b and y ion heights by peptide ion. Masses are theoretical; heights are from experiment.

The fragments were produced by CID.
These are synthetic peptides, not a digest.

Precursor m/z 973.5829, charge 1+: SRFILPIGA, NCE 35
<peaks>
357.213 (75) (y4)
391.209 (17) (b3)
470.297 (22) (y5)
504.293 (37) (b4)
583.381 (7) (y6)
617.377 (93) (b5)
714.430 (5) (b6)
730.450 (7) (y7)
827.514 (32) (b7)
884.535 (100) (b8)
886.551 (11) (y8)
</peaks>

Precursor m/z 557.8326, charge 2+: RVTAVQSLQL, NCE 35
<peaks>
256.177 (2) (b2)
260.160 (21) (y2)
264.169 (1) (b5^2)
328.198 (2) (b6^2)
357.224 (2) (b3)
371.714 (7) (b7^2)
373.245 (3) (y3)
428.256 (46) (b8^2)
428.262 (46) (b4)
460.277 (12) (y4)
492.285 (100) (b9^2)
527.330 (33) (b5)
588.335 (18) (y5)
655.389 (34) (b6)
687.404 (3) (y6)
742.421 (18) (b7)
758.441 (1) (y7)
855.505 (71) (b8)
859.488 (2) (y8)
958.557 (1) (y9)
983.563 (5) (b9)
</peaks>

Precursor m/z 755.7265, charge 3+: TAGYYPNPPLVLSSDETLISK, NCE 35
<peaks>
230.114 (2) (b3)
234.145 (5) (y2)
347.229 (11) (y3)
393.177 (11) (b4)
403.219 (2) (y7^2)
460.313 (2) (y4)
490.251 (2) (y9^2)
546.793 (4) (y10^2)
556.240 (28) (b5)
561.361 (3) (y5)
596.327 (3) (y11^2)
652.869 (4) (y12^2)
653.293 (9) (b6)
690.403 (5) (y6)
701.395 (6) (y13^2)
749.922 (8) (y14^2)
767.336 (6) (b7)
805.430 (5) (y7)
806.943 (6) (y15^2)
855.470 (100) (y16^2)
864.389 (3) (b8)
892.462 (4) (y8)
937.001 (52) (y17^2)
961.441 (8) (b9)
979.494 (6) (y9)
1018.533 (2) (y18^2)
1047.044 (37) (y19^2)
1074.526 (10) (b10)
1082.562 (4) (y20^2)
1092.578 (5) (y10)
1173.594 (10) (b11)
1191.647 (3) (y11)
1286.678 (1) (b12)
1304.731 (1) (y12)
1373.710 (1) (b13)
1401.784 (1) (y13)
1498.836 (1) (y14)
</peaks>

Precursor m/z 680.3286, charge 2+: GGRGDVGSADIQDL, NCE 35
<peaks>
247.129 (7) (y2)
271.151 (2) (b3)
300.148 (1) (b7^2)
328.173 (1) (b4)
343.664 (1) (b8^2)
375.187 (26) (y3)
436.696 (10) (b10^2)
443.200 (17) (b5)
488.271 (10) (y4)
493.239 (25) (b11^2)
542.268 (37) (b6)
557.268 (64) (b12^2)
599.290 (12) (b7)
603.298 (11) (y5)
614.781 (100) (b13^2)
623.307 (2) (y12^2)
686.322 (6) (b8)
757.359 (35) (b9)
761.368 (6) (y7)
818.389 (23) (y8)
872.386 (42) (b10)
917.457 (9) (y9)
985.470 (91) (b11)
1032.484 (1) (y10)
1089.506 (2) (y11)
1113.528 (24) (b12)
1228.555 (2) (b13)
1245.607 (1) (y12)
1302.628 (1) (y13)
</peaks>

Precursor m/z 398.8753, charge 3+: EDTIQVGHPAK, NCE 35
<peaks>
147.113 (1) (y1)
158.105 (1) (y3^2)
218.150 (1) (y2)
226.634 (4) (y4^2)
245.077 (1) (b2)
255.145 (30) (y5^2)
304.679 (46) (y6^2)
315.203 (1) (y3)
346.124 (1) (b3)
368.709 (100) (y7^2)
425.251 (12) (y8^2)
440.712 (1) (b8^2)
452.262 (1) (y4)
459.209 (2) (b4)
475.775 (10) (y9^2)
489.238 (1) (b9^2)
509.283 (1) (y5)
533.288 (1) (y10^2)
587.267 (1) (b5)
608.352 (1) (y6)
736.410 (1) (y7)
743.357 (1) (b7)
880.416 (1) (b8)
</peaks>